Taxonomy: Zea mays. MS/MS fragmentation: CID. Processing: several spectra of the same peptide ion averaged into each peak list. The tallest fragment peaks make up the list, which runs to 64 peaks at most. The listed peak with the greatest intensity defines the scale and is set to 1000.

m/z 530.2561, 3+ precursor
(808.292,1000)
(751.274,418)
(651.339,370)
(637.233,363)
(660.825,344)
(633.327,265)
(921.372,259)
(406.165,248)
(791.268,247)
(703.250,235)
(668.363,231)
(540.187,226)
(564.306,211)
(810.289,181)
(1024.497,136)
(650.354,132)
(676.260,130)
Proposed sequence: QNKPISLGNAC[Carbamidomethyl]HYS
ID confidence: probable
Next best: none in contention
Calculated mass: 1587.7464 Da
Bond coverage: 6 of 13
Ions assigned:
406.165  y3
564.306  b5-NH3
637.233  y5
650.354  b6-H2O
651.339  b6-NH3
660.825  b12²⁺
668.363  b6
751.274  y6
791.268  y7-NH3
808.292  y7
921.372  y8